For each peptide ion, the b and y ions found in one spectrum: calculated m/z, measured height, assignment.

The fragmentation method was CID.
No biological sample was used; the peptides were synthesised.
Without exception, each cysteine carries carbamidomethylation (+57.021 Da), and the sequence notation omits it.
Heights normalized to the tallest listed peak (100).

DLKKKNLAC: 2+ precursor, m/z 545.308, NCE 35
> 179.0485 (18) <y(1)>
> 229.1183 (1) <b(2)>
> 243.1577 (3) <b(4)++>
> 250.0856 (14) <y(2)>
> 357.2133 (5) <b(3)>
> 363.1697 (8) <y(3)>
> 420.7687 (4) <b(7)++>
> 431.2524 (21) <y(7)++>
> 456.2873 (67) <b(8)++>
> 477.2126 (1) <y(4)>
> 485.3082 (5) <b(4)>
> 487.7944 (100) <y(8)++>
> 605.3076 (12) <y(5)>
> 613.4032 (2) <b(5)>
> 727.4461 (2) <b(6)>
> 733.4025 (23) <y(6)>
> 840.5302 (2) <b(7)>
> 861.4975 (10) <y(7)>
> 911.5673 (8) <b(8)>

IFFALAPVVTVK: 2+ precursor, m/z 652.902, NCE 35
> 246.1812 (1) <y(2)>
> 261.1598 (18) <b(2)>
> 321.7129 (1) <y(6)++>
> 347.2289 (9) <y(3)>
> 357.2314 (1) <y(7)++>
> 408.2282 (17) <b(3)>
> 413.7735 (1) <y(8)++>
> 446.2973 (4) <y(4)>
> 449.2920 (1) <y(9)++>
> 479.2653 (31) <b(4)>
> 522.8262 (20) <y(10)++>
> 545.3657 (1) <y(5)>
> 592.3494 (59) <b(5)>
> 596.3604 (4) <y(11)++>
> 642.4185 (77) <y(6)>
> 663.3865 (32) <b(6)>
> 713.4556 (100) <y(7)>
> 760.4392 (1) <b(7)>
> 826.5397 (50) <y(8)>
> 859.5076 (2) <b(8)>
> 897.5768 (30) <y(9)>
> 958.5760 (11) <b(9)>
> 1044.6451 (61) <y(10)>
> 1059.6238 (2) <b(10)>
> 1158.6921 (3) <b(11)>
> 1191.7136 (1) <y(11)>

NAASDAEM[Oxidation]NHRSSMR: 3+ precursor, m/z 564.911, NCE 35
> 175.1190 (1) <y(1)>
> 186.0873 (6) <b(2)>
> 257.1244 (5) <b(3)>
> 306.1594 (1) <y(2)>
> 318.6660 (1) <y(5)++>
> 344.1565 (2) <b(4)>
> 387.1954 (1) <y(6)++>
> 393.1915 (1) <y(3)>
> 444.2169 (1) <y(7)++>
> 459.1834 (1) <b(5)>
> 517.7346 (4) <y(8)++>
> 529.2038 (1) <b(10)++>
> 530.2205 (7) <b(6)>
> 582.2559 (5) <y(9)++>
> 607.2544 (1) <b(11)++>
> 636.3246 (1) <y(5)>
> 659.2631 (1) <b(7)>
> 675.2879 (11) <y(11)++>
> 694.2864 (1) <b(13)++>
> 718.8039 (75) <y(12)++>
> 754.3224 (100) <y(13)++>
> 759.8066 (1) <b(14)++>
> 773.3835 (1) <y(6)>
> 789.8410 (5) <y(14)++>
> 806.2985 (1) <b(8)>
> 887.4265 (1) <y(7)>
> 920.3414 (1) <b(9)>
> 1057.4004 (1) <b(10)>

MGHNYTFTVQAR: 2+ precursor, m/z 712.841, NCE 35
> 246.1561 (1) <y(2)>
> 326.1281 (6) <b(3)>
> 352.6447 (1) <b(6)++>
> 361.2032 (1) <y(6)++>
> 374.2146 (5) <y(3)>
> 426.1789 (1) <b(7)++>
> 440.1711 (7) <b(4)>
> 473.2831 (5) <y(4)>
> 476.7027 (1) <b(8)++>
> 493.2587 (1) <y(8)++>
> 526.2369 (1) <b(9)++>
> 550.2802 (1) <y(9)++>
> 574.3307 (11) <y(5)>
> 590.2662 (1) <b(10)++>
> 603.2344 (15) <b(5)>
> 618.8096 (100) <y(10)++>
> 625.7848 (1) <b(11)++>
> 647.3204 (10) <y(11)++>
> 704.2820 (81) <b(6)>
> 721.3992 (14) <y(6)>
> 822.4468 (36) <y(7)>
> 851.3505 (5) <b(7)>
> 952.3982 (3) <b(8)>
> 985.5101 (29) <y(8)>
> 1051.4666 (4) <b(9)>
> 1099.5531 (36) <y(9)>
> 1179.5251 (2) <b(10)>
> 1236.6119 (1) <y(10)>
> 1250.5623 (2) <b(11)>
> 1293.6334 (1) <y(11)>

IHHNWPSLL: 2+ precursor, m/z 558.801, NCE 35
> 245.1860 (10) <y(2)>
> 251.1503 (6) <b(2)>
> 332.2180 (2) <y(3)>
> 388.2092 (1) <b(3)>
> 393.1957 (3) <b(6)++>
> 429.2708 (22) <y(4)>
> 433.7296 (3) <y(7)++>
> 436.7117 (52) <b(7)++>
> 493.2538 (100) <b(8)++>
> 502.2521 (26) <b(4)>
> 502.2591 (26) <y(8)++>
> 615.3501 (2) <y(5)>
> 688.3314 (17) <b(5)>
> 729.3930 (2) <y(6)>
> 785.3842 (1) <b(6)>
> 866.4519 (11) <y(7)>
> 872.4162 (12) <b(7)>
> 985.5002 (8) <b(8)>
> 1003.5108 (1) <y(8)>

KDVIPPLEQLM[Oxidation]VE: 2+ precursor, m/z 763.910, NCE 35
> 244.1292 (6) <b(2)>
> 247.1288 (1) <y(2)>
> 343.1976 (1) <b(3)>
> 382.2393 (1) <b(7)++>
> 394.1642 (1) <y(3)>
> 446.7606 (1) <b(8)++>
> 456.2816 (52) <b(4)>
> 507.2483 (1) <y(4)>
> 553.3344 (2) <b(5)>
> 567.3319 (1) <b(10)++>
> 635.3069 (2) <y(5)>
> 640.8496 (3) <b(11)++>
> 650.3872 (1) <b(6)>
> 690.3838 (12) <b(12)++>
> 877.4335 (1) <y(7)>
> 892.5139 (2) <b(8)>
> 974.4863 (3) <y(8)>
> 1020.5724 (2) <b(9)>
> 1071.5391 (100) <y(9)>
> 1133.6565 (2) <b(10)>
> 1184.6232 (1) <y(10)>
> 1280.6919 (3) <b(11)>
> 1283.6915 (1) <y(11)>
> 1379.7603 (1) <b(12)>
> 1398.7185 (1) <y(12)>

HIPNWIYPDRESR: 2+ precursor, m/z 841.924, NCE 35
> 251.1503 (5) <b(2)>
> 262.1510 (7) <y(2)>
> 348.2030 (1) <b(3)>
> 380.1908 (1) <y(6)++>
> 381.2083 (1) <b(6)++>
> 391.1936 (8) <y(3)>
> 461.7225 (2) <y(7)++>
> 462.2459 (2) <b(4)>
> 511.2664 (4) <b(8)++>
> 518.2645 (1) <y(8)++>
> 547.2947 (25) <y(4)>
> 611.3042 (2) <y(9)++>
> 648.3253 (3) <b(5)>
> 662.3217 (4) <y(5)>
> 711.3517 (5) <b(11)++>
> 716.8521 (100) <y(11)++>
> 754.8677 (4) <b(12)++>
> 759.3744 (7) <y(6)>
> 761.4093 (7) <b(6)>
> 773.3940 (8) <y(12)++>
> 922.4377 (3) <y(7)>
> 924.4727 (8) <b(7)>
> 1021.5254 (1) <b(8)>
> 1035.5217 (3) <y(8)>
> 1136.5524 (22) <b(9)>
> 1221.6011 (1) <y(9)>
> 1292.6534 (3) <b(10)>
> 1335.6440 (1) <y(10)>
> 1421.6960 (17) <b(11)>
> 1432.6968 (6) <y(11)>
> 1508.7281 (3) <b(12)>

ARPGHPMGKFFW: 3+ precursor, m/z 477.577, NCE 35
> 163.1028 (1) <b(3)++>
> 205.0972 (15) <y(1)>
> 228.1455 (2) <b(2)>
> 260.1429 (4) <b(5)++>
> 308.6693 (4) <b(6)++>
> 314.1681 (1) <y(4)++>
> 325.1983 (1) <b(3)>
> 352.1656 (4) <y(2)>
> 374.1896 (4) <b(7)++>
> 382.2197 (1) <b(4)>
> 402.7003 (2) <b(8)++>
> 408.1991 (1) <y(6)++>
> 456.7255 (100) <y(7)++>
> 466.7478 (14) <b(9)++>
> 499.2340 (1) <y(3)>
> 519.2786 (60) <b(5)>
> 525.2549 (1) <y(8)++>
> 540.2820 (6) <b(10)++>
> 602.2921 (5) <y(10)++>
> 613.8162 (24) <b(11)++>
> 616.3314 (2) <b(6)>
> 627.3289 (1) <y(4)>
> 680.3426 (1) <y(11)++>
> 684.3504 (10) <y(5)>
> 747.3719 (1) <b(7)>
> 804.3934 (1) <b(8)>
> 815.3909 (4) <y(6)>
> 912.4437 (3) <y(7)>
> 932.4883 (1) <b(9)>